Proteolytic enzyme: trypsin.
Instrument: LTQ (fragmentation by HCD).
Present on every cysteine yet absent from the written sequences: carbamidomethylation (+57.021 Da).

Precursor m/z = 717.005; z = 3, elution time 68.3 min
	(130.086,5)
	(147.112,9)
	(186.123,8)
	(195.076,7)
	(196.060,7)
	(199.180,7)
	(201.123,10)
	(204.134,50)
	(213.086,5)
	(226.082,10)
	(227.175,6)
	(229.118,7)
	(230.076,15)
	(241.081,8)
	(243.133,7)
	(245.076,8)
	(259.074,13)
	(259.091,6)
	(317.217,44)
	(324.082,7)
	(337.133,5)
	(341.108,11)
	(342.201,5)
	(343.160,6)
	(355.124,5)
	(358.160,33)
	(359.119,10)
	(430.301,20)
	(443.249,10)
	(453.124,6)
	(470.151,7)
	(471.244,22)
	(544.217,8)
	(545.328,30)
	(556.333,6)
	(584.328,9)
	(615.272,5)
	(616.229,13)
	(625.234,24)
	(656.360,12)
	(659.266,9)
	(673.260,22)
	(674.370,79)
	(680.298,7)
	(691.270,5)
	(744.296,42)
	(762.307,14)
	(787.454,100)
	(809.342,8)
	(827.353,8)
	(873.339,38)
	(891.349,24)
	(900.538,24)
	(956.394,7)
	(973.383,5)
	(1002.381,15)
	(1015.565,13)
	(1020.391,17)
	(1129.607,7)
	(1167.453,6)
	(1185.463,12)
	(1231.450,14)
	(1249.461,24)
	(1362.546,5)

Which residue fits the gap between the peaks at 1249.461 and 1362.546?
Delta = 113.085; match: leucine or isoleucine (L/I) (residue mass 113.084).

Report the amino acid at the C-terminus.
Lysine, symbol K.

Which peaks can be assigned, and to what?
147.112  y1
204.134  y2
317.217  y3
430.301  y4
545.328  y5
674.370  y6
787.454  y7
900.538  y8
1015.565  y9
1129.607  y10
691.270  b5
762.307  b6
891.349  b7
1020.391  b8
1249.461  b10
625.234  b10(2+)
1362.546  b11
130.086  y1-17
186.123  y2-18
656.360  y6-18
213.086  b2-64
259.074  b2-18
544.217  b4-18
673.260  b5-18
337.133  b5-18(2+)
744.296  b6-18
827.353  b7-64
873.339  b7-18
956.394  b8-64
1002.381  b8-18
1185.463  b10-64
1231.450  b10-18
616.229  b10-18(2+)
199.180  internal LL-28
201.123  internal DL-28
227.175  internal LL
229.118  internal DL
230.076  internal ND
241.081  internal EE-18
243.133  internal LE
245.076  internal ED
259.091  internal EE
341.108  internal END-18
342.201  internal DLL
343.160  internal NDL
358.160  internal LED
359.119  internal END
471.244  internal DLLE

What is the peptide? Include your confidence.
EM[Oxidation]EREAEENDLLEDILGK
Match probability: 99%

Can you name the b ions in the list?
b5, b6, b7, b8, b10 and b11.